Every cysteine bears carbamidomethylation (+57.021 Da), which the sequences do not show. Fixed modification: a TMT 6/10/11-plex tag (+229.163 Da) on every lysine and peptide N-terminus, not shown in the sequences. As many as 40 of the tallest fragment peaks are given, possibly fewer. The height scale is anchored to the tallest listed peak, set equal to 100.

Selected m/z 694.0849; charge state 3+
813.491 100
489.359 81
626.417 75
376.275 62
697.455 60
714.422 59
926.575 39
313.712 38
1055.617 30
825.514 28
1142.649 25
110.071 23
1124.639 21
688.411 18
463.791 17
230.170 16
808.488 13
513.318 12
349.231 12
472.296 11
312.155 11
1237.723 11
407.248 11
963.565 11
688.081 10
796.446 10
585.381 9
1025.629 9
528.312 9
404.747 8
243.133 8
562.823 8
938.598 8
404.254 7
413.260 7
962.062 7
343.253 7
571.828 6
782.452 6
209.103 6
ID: IELEVLESLQAHLK
Certainty: confident
Formula: C89[13C]8H164N20[15N]2O27
Precursor error: -0.8 ppm
Bond coverage: 13 of 13
From protein: ATP synthase subunit delta, mitochondrial (CTHT_0024170, G0S5B0)
Residues: 152-165
Protein's organism: Chaetomium thermophilum
Observed mass: 2079.233 Da
Interpreted peaks: 110.071 (H immonium) | 209.103 (AH internal) | 230.170 (whole tag) | 243.133 (EL internal) | 313.712 (y3++) | 343.253 (b1) | 349.231 (y4++) | 376.275 (y1) | 404.747 (y5-NH3++) | 413.260 (y5++) | 472.296 (b2) | 489.359 (y2) | 513.318 (y7++) | 585.381 (b3) | 626.417 (y3) | 688.081 (p-H2O+++) | 688.411 (p-NH3+++) | 697.455 (y4) | 714.422 (b4) | 796.446 (b12++) | 808.488 (y5-NH3) | 813.491 (b5) | 825.514 (y5) | 926.575 (b6) | 938.598 (y6) | 1025.629 (y7) | 1055.617 (b7) | 1124.639 (b8-H2O) | 1142.649 (b8) | 1237.723 (b9-H2O)

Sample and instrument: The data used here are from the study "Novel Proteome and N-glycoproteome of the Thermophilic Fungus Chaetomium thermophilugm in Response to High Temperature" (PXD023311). The sample was prepared from Thermochaetoides thermophila. Recorded for this sample: strain: CGMCC 3.17990; material: mycelium; medium: CCM medium; time: 3 days growth; temperature: 30, 50 and 55 °C mixed in one TMT set; fraction: 8. Enzyme: trypsin. Spectra were recorded on Q Exactive Plus using HCD fragmentation.